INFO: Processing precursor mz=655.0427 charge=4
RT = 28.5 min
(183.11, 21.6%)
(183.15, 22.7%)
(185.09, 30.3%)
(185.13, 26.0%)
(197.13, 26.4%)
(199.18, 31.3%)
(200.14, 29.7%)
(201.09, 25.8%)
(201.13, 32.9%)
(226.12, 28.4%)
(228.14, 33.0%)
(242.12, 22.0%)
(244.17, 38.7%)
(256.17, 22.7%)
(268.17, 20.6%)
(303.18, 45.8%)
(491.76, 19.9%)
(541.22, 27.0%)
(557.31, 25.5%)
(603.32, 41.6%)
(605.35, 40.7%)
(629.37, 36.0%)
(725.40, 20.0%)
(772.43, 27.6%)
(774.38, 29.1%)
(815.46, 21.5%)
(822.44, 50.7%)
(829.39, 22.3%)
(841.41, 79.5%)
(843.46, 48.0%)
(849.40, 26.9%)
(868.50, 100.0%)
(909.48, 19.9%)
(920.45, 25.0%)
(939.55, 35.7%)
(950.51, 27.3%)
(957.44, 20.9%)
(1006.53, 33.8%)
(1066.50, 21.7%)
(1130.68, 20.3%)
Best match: none found
Measured neutral mass: 2616.142 Da

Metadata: The study covers Rattus norvegicus and Cavia porcellus. Proteolysis was carried out with trypsin. MS2 spectra: HCD, acquired on Q Exactive.